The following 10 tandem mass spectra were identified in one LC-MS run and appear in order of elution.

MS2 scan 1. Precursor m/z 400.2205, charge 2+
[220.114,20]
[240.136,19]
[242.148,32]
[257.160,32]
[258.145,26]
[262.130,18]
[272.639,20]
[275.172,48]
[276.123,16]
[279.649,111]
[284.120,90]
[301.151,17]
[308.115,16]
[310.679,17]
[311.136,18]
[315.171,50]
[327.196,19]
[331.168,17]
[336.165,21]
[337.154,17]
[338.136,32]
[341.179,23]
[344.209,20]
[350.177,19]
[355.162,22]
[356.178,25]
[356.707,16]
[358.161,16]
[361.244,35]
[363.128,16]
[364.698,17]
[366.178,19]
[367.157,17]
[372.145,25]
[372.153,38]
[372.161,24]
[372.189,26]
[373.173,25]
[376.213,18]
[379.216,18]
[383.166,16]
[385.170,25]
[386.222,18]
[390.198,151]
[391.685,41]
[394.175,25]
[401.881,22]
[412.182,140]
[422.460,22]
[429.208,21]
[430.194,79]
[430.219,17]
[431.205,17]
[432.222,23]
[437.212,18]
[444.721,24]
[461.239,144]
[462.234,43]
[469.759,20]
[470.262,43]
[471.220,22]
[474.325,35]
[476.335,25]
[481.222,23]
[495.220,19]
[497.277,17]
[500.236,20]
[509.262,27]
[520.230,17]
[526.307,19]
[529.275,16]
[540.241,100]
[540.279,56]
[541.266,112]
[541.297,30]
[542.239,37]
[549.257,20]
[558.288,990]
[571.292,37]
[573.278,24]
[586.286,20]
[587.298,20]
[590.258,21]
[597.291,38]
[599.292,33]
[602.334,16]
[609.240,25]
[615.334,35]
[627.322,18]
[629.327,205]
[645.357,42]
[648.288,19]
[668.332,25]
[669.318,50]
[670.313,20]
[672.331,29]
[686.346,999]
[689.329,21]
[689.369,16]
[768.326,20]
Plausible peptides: {"IGAPADQK": "99%"}
Annotation: 275.172 -> y(2); 390.198 -> y(3); 461.239 -> y(4); 558.288 -> y(5); 279.649 -> y(5)(2+); 629.327 -> y(6); 686.346 -> y(7); 242.148 -> b(3); 257.160 -> y(2)-H2O; 258.145 -> y(2)-NH3; 372.189 -> y(3)-H2O; 373.173 -> y(3)-NH3; 540.279 -> y(5)-H2O; 541.266 -> y(5)-NH3; 668.332 -> y(7)-H2O; 669.318 -> y(7)-NH3; 240.136 -> internal APA; 355.162 -> internal APAD; 412.182 -> internal PADQ

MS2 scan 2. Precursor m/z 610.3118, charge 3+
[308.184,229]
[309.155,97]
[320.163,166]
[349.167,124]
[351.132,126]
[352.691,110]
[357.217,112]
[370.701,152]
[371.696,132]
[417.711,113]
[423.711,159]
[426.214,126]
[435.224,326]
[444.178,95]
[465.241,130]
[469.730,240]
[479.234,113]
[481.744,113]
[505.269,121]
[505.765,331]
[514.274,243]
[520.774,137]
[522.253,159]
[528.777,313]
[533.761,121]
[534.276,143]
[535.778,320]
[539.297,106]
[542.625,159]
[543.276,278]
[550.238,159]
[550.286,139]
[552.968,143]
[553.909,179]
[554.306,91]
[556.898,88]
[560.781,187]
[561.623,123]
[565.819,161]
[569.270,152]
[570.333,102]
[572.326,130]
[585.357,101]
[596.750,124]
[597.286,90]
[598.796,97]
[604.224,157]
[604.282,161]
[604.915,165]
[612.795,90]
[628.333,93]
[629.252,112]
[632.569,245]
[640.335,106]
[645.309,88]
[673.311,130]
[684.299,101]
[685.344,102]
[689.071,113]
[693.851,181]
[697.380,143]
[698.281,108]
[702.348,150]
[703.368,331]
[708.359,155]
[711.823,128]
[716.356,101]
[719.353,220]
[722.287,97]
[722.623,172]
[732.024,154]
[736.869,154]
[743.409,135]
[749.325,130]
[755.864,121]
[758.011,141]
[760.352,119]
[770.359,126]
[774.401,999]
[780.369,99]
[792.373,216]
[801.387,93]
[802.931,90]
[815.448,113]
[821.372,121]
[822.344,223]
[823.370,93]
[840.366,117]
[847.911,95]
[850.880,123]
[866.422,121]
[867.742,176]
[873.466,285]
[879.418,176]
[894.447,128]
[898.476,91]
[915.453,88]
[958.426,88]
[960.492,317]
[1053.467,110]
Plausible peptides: {"VKEGEPTQSVADQEAIK": "99%"}
Annotation: 703.368 -> y(6); 774.401 -> y(7); 873.466 -> y(8); 960.492 -> y(9); 708.359 -> y(13)(2+); 736.869 -> y(14)(2+); 801.387 -> y(15)(2+); 357.217 -> b(3); 543.276 -> b(5); 640.335 -> b(6); 435.224 -> b(8)(2+); 685.344 -> b(13)(2+); 570.333 -> y(5)-H2O; 535.778 -> y(10)-H2O(2+); 792.373 -> y(15)-H2O(2+); 426.214 -> b(8)-H2O(2+); 469.730 -> b(9)-H2O(2+); 612.795 -> b(12)-NH3(2+); 444.178 -> internal ADQE

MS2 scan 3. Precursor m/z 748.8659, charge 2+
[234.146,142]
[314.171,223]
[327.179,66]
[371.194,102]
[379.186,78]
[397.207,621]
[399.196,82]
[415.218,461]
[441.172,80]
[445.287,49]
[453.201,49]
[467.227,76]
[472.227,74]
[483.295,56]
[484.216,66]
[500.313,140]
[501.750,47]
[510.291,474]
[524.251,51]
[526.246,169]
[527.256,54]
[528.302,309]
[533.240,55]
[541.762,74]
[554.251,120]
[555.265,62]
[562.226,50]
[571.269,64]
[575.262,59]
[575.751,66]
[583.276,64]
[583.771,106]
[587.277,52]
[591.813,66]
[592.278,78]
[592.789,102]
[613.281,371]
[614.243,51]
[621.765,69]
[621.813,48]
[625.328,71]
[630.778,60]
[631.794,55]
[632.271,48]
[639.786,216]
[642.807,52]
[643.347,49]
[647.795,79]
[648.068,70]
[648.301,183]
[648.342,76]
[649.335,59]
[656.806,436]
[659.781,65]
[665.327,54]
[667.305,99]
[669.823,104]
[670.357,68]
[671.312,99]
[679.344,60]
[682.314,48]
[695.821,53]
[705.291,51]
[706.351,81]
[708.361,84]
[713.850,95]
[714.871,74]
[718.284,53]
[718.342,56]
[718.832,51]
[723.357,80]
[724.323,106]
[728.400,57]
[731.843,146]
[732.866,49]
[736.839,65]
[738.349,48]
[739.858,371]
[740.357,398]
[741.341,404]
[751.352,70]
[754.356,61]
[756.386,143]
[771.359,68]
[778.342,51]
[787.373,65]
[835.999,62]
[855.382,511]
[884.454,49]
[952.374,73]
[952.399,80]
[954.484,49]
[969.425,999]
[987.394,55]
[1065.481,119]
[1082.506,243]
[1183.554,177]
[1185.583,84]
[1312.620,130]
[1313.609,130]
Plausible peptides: {"AIETLNNQSEYSK": "99%"}
Annotation: 234.146 -> y(2); 397.207 -> y(3); 526.246 -> y(4); 613.281 -> y(5); 741.341 -> y(6); 855.382 -> y(7); 969.425 -> y(8); 1082.506 -> y(9); 541.762 -> y(9)(2+); 1183.554 -> y(10); 592.278 -> y(10)(2+); 656.806 -> y(11)(2+); 314.171 -> b(3); 415.218 -> b(4); 528.302 -> b(5); 756.386 -> b(7); 884.454 -> b(8); 724.323 -> y(6)-NH3; 952.399 -> y(8)-NH3; 1065.481 -> y(9)-NH3; 533.240 -> y(9)-NH3(2+); 583.276 -> y(10)-H2O(2+); 583.771 -> y(10)-NH3(2+); 647.795 -> y(11)-H2O(2+); 510.291 -> b(5)-H2O; 739.858 -> prec-H2O(2+); 740.357 -> prec-NH3(2+)

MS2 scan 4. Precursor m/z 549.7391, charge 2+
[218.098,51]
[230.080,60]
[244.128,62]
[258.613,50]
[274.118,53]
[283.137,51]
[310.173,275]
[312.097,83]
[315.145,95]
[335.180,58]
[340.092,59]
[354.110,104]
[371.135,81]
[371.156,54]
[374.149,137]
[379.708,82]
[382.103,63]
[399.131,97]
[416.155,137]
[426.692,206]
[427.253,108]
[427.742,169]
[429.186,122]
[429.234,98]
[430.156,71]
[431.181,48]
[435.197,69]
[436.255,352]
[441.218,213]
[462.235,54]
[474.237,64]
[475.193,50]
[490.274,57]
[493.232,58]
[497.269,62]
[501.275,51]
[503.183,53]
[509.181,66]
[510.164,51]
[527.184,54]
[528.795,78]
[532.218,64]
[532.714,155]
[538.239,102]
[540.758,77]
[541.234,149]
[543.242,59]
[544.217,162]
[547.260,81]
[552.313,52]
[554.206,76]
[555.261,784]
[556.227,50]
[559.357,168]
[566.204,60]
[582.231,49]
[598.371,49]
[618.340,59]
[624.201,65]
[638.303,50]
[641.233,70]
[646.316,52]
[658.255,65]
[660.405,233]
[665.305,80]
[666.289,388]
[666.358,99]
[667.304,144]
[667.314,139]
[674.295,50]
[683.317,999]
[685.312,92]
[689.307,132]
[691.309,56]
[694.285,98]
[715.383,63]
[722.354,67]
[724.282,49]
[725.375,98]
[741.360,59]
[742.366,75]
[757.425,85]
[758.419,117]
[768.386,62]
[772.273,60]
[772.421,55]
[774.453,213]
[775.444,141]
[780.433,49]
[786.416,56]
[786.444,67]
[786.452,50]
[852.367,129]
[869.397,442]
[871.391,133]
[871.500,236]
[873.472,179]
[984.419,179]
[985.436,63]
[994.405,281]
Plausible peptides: {"NDWQNMYK": "99%"}
Annotation: 310.173 -> y(2); 441.218 -> y(3); 555.261 -> y(4); 683.317 -> y(5); 869.397 -> y(6); 435.197 -> y(6)(2+); 984.419 -> y(7); 230.080 -> b(2); 416.155 -> b(3); 544.217 -> b(4); 658.255 -> b(5); 538.239 -> y(4)-NH3; 666.289 -> y(5)-NH3; 852.367 -> y(6)-NH3; 426.692 -> y(6)-NH3(2+); 399.131 -> b(3)-NH3; 527.184 -> b(4)-NH3; 641.233 -> b(5)-NH3; 772.273 -> b(6)-NH3; 541.234 -> prec-NH3(2+); 374.149 -> internal QNM; 429.186 -> internal WQN

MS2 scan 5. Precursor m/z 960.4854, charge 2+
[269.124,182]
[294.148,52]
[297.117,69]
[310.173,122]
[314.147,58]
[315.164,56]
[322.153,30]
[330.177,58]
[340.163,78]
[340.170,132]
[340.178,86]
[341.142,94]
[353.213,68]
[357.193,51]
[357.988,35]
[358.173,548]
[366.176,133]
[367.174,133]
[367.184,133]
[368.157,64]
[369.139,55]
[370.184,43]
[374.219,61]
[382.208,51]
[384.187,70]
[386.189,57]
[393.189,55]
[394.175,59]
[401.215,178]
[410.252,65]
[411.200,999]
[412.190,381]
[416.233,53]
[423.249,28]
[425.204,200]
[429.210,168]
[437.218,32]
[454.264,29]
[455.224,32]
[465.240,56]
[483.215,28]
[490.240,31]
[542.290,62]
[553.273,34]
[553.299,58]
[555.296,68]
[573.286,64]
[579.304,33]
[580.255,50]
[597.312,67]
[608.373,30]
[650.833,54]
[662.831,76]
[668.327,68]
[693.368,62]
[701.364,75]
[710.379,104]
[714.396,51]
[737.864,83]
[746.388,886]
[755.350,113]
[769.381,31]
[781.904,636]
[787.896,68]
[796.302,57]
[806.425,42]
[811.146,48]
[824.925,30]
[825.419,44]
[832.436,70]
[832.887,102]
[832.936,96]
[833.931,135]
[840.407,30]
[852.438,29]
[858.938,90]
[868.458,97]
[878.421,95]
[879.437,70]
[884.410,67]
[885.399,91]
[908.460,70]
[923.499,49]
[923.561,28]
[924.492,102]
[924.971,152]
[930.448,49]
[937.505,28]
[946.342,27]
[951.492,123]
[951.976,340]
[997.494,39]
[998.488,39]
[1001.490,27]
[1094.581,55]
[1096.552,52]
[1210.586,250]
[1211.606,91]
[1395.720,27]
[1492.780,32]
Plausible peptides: {"ANATAPAINVIESDKDYK": "99%"}
Annotation: 310.173 -> y(2); 425.204 -> y(3); 553.299 -> y(4); 668.327 -> y(5); 755.350 -> y(6); 884.410 -> y(7); 997.494 -> y(8); 1096.552 -> y(9); 1210.586 -> y(10); 746.388 -> y(13)(2+); 781.904 -> y(14)(2+); 832.436 -> y(15)(2+); 924.971 -> y(17)(2+); 358.173 -> b(4); 429.210 -> b(5); 710.379 -> b(8); 923.499 -> b(10); 737.864 -> y(13)-NH3(2+); 858.938 -> y(16)-H2O(2+); 340.163 -> b(4)-H2O; 341.142 -> b(4)-NH3; 411.200 -> b(5)-H2O; 412.190 -> b(5)-NH3; 693.368 -> b(8)-NH3; 806.425 -> b(9)-H2O; 878.421 -> b(17)-H2O(2+); 330.177 -> a(4); 401.215 -> a(5); 951.492 -> prec-H2O(2+); 951.976 -> prec-NH3(2+); 608.373 -> internal PAINVI; 832.936 -> y(15)(2+) isotope

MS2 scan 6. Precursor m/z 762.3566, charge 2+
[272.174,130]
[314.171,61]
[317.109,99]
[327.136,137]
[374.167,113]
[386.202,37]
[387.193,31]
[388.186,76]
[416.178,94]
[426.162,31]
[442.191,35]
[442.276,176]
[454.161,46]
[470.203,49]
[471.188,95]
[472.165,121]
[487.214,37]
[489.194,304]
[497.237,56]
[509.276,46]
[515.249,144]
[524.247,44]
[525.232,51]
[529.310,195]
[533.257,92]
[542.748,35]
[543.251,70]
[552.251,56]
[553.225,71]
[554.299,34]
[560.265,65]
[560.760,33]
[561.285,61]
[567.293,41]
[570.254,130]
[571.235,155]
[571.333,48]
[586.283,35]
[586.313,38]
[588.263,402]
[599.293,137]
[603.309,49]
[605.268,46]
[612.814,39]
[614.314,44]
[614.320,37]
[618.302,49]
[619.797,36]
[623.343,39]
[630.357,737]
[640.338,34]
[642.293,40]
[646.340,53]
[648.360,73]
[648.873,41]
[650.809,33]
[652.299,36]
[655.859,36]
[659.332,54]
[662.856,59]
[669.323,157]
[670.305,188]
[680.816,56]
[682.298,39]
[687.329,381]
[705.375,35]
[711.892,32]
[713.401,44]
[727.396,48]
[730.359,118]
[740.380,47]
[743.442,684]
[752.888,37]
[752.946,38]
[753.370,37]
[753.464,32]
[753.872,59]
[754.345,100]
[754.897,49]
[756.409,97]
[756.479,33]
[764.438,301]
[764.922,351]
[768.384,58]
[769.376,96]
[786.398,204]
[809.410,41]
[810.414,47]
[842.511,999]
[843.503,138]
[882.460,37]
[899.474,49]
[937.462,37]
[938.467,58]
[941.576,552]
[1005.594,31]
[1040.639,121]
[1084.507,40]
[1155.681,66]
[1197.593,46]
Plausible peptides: {"YYLM[Oxidation]QYIEQEK": "90%"}
Annotation: 533.257 -> y(4); 646.340 -> y(5); 809.410 -> y(6); 937.462 -> y(7); 1084.507 -> y(8); 542.748 -> y(8)(2+); 1197.593 -> y(9); 599.293 -> y(9)(2+); 680.816 -> y(10)(2+); 327.136 -> b(2); 386.202 -> y(3)-H2O; 387.193 -> y(3)-NH3; 515.249 -> y(4)-H2O; 567.293 -> y(9)-CH4SO(2+); 730.359 -> prec-CH4SO(2+)

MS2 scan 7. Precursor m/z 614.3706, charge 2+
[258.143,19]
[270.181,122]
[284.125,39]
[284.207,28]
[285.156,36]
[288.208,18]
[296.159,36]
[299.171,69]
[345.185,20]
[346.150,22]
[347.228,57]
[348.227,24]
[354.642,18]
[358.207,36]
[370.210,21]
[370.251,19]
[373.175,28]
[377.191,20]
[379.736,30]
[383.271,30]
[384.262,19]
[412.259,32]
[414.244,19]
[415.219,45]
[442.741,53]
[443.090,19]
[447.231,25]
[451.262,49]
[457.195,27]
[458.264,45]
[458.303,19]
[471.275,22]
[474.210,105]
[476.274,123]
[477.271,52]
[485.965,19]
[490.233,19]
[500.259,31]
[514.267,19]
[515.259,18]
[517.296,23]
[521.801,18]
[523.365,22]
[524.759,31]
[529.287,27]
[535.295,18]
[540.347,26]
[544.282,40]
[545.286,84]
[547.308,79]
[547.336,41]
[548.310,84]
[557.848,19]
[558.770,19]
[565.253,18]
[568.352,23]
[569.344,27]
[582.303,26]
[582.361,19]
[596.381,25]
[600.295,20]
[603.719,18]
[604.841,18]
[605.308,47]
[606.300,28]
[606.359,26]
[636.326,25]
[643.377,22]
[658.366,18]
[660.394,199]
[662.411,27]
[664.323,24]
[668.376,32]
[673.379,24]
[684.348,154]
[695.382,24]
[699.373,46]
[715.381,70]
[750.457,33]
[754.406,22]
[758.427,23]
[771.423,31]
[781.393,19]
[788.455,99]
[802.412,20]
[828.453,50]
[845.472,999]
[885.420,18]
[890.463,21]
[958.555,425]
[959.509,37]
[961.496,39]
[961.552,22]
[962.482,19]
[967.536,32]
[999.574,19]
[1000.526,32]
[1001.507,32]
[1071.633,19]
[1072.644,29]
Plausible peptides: {"GVIIGQLAETVK": "99%"}
Annotation: 347.228 -> y(3); 476.274 -> y(4); 547.308 -> y(5); 660.394 -> y(6); 788.455 -> y(7); 845.472 -> y(8); 958.555 -> y(9); 1071.633 -> y(10); 270.181 -> b(3); 383.271 -> b(4); 568.352 -> b(6); 458.264 -> y(4)-H2O; 771.423 -> y(7)-NH3; 828.453 -> y(8)-NH3; 471.275 -> y(9)-NH3(2+); 540.347 -> a(6); 299.171 -> internal IGQ; 370.210 -> internal GQLA; 415.219 -> internal LAET

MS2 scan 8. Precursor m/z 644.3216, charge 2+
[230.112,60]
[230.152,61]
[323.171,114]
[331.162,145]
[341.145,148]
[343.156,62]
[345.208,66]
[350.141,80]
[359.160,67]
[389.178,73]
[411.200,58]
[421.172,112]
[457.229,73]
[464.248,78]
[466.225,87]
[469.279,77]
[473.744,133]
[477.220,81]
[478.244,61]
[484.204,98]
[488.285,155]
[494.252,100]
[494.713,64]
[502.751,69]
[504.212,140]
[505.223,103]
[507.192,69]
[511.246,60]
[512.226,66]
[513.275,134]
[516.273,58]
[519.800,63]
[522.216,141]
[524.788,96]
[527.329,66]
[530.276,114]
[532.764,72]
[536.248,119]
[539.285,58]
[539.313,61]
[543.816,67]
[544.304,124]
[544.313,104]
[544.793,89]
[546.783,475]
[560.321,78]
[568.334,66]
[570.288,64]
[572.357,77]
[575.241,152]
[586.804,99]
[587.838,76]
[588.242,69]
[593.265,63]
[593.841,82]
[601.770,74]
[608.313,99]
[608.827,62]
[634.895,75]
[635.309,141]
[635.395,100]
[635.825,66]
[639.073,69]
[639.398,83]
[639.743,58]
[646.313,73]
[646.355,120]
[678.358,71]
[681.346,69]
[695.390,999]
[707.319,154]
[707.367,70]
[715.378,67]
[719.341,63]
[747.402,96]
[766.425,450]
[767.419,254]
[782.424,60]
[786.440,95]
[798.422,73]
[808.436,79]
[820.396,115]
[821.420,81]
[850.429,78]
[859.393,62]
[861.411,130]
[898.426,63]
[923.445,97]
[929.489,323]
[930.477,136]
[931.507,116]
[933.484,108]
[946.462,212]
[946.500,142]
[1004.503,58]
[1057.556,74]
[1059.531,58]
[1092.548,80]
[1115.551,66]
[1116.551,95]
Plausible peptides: {"TAGEYAPLFYR": "99%"}
Annotation: 695.390 -> y(5); 766.425 -> y(6); 929.489 -> y(7); 1115.551 -> y(9); 230.112 -> b(3); 359.160 -> b(4); 522.216 -> b(5); 593.265 -> b(6); 678.358 -> y(5)-NH3; 341.145 -> b(4)-H2O; 504.212 -> b(5)-H2O; 575.241 -> b(6)-H2O; 331.162 -> a(4); 635.309 -> prec-H2O(2+); 421.172 -> internal AGEY

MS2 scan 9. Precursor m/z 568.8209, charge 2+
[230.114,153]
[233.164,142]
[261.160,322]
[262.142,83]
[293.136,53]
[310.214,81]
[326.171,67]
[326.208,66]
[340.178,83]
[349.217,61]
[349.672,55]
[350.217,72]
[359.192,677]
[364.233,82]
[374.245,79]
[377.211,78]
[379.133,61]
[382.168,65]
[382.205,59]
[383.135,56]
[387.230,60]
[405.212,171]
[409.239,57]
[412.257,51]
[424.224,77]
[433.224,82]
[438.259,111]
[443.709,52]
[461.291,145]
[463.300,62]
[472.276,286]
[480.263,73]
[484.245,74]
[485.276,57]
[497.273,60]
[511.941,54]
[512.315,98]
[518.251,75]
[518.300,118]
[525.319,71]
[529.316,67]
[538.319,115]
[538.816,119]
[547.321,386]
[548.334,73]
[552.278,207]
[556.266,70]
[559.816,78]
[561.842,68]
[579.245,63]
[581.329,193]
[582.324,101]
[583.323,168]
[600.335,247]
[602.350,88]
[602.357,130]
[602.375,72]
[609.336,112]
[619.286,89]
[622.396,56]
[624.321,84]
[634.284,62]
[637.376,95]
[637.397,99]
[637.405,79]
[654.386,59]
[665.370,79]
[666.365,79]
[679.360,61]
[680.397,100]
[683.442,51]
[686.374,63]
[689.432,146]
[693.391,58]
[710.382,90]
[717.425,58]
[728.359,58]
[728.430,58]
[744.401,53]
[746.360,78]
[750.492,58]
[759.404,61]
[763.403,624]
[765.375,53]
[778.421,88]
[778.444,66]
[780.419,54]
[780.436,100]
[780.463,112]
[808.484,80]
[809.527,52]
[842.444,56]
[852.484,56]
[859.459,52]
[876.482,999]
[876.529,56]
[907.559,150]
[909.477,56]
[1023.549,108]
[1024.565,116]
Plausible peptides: {"LFIYQIPDK": "99%"}
Annotation: 262.142 -> y(2); 359.192 -> y(3); 472.276 -> y(4); 600.335 -> y(5); 763.403 -> y(6); 382.205 -> y(6)(2+); 876.482 -> y(7); 1023.549 -> y(8); 261.160 -> b(2); 374.245 -> b(3); 665.370 -> b(5); 778.444 -> b(6); 582.324 -> y(5)-H2O; 746.360 -> y(6)-NH3; 859.459 -> y(7)-NH3; 233.164 -> a(2); 637.376 -> a(5); 559.816 -> prec-H2O(2+); 326.171 -> internal IPD; 405.212 -> internal IYQ; 424.224 -> internal FIY; 518.300 -> internal IYQI

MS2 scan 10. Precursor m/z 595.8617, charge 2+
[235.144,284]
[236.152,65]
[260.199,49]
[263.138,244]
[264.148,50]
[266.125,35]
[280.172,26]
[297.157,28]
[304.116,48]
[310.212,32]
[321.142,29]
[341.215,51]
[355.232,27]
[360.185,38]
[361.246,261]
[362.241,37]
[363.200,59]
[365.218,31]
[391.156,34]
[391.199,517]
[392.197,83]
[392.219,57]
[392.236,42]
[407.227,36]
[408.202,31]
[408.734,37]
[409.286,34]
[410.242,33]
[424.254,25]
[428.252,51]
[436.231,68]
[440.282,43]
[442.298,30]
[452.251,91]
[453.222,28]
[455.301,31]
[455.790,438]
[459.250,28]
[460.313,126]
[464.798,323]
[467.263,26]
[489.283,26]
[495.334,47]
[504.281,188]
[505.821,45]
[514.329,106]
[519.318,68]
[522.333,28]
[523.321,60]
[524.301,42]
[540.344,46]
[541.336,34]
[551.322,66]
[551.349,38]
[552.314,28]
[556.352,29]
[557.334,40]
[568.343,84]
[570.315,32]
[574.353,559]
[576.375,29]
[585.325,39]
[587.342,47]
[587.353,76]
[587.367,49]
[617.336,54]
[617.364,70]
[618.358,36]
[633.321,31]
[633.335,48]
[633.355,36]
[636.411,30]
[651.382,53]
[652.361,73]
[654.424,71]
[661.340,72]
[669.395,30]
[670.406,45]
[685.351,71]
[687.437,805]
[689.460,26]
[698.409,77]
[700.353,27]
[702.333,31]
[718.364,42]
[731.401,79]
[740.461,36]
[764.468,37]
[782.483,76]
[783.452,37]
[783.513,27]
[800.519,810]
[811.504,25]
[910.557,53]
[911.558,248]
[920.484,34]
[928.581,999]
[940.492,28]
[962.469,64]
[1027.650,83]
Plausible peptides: {"YVQLLNVTLK": "99%"}
Annotation: 260.199 -> y(2); 361.246 -> y(3); 460.313 -> y(4); 574.353 -> y(5); 687.437 -> y(6); 800.519 -> y(7); 928.581 -> y(8); 464.798 -> y(8)(2+); 1027.650 -> y(9); 514.329 -> y(9)(2+); 263.138 -> b(2); 391.199 -> b(3); 504.281 -> b(4); 617.364 -> b(5); 731.401 -> b(6); 442.298 -> y(4)-H2O; 556.352 -> y(5)-H2O; 557.334 -> y(5)-NH3; 670.406 -> y(6)-NH3; 910.557 -> y(8)-H2O; 911.558 -> y(8)-NH3; 455.790 -> y(8)-H2O(2+); 505.821 -> y(9)-NH3(2+); 235.144 -> a(2); 363.200 -> a(3); 587.342 -> prec-NH3(2+); 341.215 -> internal VQL; 355.232 -> internal QLL; 428.252 -> internal LNVT

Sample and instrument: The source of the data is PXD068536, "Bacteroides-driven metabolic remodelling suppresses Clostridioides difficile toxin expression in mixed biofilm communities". Organism(s): Phocaeicola dorei CL02T00C15. The study asks how Bacteroides species change Clostridioides difficile toxin expression in mixed biofilms. Proteomics compares Phocaeicola (Bacteroides) dorei biofilms grown alone with biofilms co-cultured with C. difficile, three biological replicates each. Recorded for this sample: strain: CL02T00C15; medium: SAB+ broth. For digestion, trypsin was used. MS used: timsTOF Pro.